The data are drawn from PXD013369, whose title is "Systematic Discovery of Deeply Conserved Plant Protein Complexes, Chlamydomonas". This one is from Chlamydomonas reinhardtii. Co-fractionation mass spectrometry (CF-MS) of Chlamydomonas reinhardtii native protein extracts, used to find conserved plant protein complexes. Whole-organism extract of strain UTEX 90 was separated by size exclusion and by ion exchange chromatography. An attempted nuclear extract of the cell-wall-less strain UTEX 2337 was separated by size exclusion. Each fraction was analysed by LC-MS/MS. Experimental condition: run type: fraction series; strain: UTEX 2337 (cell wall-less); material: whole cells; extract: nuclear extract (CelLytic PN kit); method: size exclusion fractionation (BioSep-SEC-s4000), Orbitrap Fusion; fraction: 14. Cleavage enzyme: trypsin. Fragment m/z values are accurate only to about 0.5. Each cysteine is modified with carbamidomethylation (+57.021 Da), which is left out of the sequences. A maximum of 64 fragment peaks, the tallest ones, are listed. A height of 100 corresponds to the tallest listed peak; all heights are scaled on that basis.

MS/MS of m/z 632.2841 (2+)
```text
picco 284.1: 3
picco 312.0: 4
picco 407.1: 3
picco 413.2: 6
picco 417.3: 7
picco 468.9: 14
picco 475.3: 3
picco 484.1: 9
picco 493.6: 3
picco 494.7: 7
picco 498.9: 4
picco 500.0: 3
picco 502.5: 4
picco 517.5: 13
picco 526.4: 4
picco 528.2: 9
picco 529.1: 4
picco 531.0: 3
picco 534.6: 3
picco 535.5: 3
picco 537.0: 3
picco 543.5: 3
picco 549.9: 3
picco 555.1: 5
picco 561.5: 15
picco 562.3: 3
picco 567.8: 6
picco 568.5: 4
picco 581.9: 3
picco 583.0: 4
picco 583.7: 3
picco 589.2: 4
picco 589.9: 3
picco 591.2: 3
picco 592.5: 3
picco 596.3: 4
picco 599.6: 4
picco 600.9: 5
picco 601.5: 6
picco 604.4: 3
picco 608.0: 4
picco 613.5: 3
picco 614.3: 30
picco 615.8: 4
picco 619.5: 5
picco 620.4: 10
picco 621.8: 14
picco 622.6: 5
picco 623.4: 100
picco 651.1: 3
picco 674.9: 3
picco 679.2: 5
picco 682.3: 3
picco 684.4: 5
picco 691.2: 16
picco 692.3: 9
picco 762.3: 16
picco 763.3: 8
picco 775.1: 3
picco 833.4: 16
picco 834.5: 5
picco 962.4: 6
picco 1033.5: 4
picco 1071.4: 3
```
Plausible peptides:
1) ETAEAAYDTHR | 99%
Modified residues: none; Molecular formula: C52H78N16O21; Backbone bonds with an ion: 7 of 10
Interpreted peaks:
m/z 284.1: b3-H2O
m/z 484.1: b5-H2O
m/z 517.5: y9^2+
m/z 528.2: y4
m/z 529.1: y4 iso1
m/z 555.1: b6-H2O
m/z 567.8: y10^2+
m/z 623.4: parent-H2O^2+
m/z 691.2: y5
m/z 692.3: y5 iso1
m/z 762.3: y6
m/z 763.3: y6 iso1
m/z 833.4: y7
m/z 834.5: y7 iso1
m/z 962.4: y8
m/z 1033.5: y9
m/z 1071.4: b10-H2O